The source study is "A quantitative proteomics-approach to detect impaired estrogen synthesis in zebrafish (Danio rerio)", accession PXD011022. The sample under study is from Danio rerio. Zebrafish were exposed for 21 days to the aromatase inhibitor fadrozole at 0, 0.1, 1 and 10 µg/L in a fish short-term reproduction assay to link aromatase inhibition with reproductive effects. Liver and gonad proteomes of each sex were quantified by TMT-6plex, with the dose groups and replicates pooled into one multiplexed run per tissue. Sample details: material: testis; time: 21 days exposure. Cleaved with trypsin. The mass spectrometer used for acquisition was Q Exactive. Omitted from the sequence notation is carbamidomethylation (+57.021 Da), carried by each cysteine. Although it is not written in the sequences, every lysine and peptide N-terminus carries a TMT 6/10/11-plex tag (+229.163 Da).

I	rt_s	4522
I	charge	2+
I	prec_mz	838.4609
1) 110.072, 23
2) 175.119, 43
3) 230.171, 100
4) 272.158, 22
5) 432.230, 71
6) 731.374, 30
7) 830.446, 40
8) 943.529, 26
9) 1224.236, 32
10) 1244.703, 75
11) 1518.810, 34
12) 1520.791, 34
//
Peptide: SDIGEVLLVGGMTR
Probability correct: 90%
Mods: only the fixed ones | Chemical formula: C69[13C]4H127N18[15N]O23S | Calculated monoisotopic mass: 1674.9177 Da | Precursor error: -6.3 ppm | Backbone bonds with an ion: 5 of 13 | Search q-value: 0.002 | Species: Danio rerio | Measured neutral mass: 1674.907 Da | Order taken from the database: S1-D2, I3-E5, L8-T13
Interpreted peaks: y(1) = 175.119, intact tag = 230.171, b(2) = 432.230, b(5) = 731.374, b(6) = 830.446, b(7) = 943.529, y(12) = 1244.703